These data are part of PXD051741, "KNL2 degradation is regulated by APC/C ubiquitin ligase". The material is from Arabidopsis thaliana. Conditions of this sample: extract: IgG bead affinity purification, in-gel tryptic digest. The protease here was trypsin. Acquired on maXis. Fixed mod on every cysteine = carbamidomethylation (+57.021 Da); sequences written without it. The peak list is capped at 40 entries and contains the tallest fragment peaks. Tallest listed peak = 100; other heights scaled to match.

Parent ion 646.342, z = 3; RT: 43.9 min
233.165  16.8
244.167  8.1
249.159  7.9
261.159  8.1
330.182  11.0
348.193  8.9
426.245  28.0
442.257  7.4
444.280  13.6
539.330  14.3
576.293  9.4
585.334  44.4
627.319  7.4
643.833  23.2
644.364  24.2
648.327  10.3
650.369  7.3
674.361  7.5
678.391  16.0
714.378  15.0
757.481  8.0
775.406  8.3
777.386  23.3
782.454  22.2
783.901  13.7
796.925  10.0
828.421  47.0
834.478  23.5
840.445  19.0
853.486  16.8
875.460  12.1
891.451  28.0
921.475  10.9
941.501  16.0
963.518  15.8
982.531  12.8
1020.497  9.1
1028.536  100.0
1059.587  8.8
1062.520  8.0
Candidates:
1. VSSAGGLLAM(+15.99)LNEPHPSLK (60%)
Measured neutral mass: 1936.004 Da
Labelled peaks: 444.280 is y4, 678.391 is y6, 921.475 is y8, 796.925 is y15 2+, 674.361 is y12-H2O 2+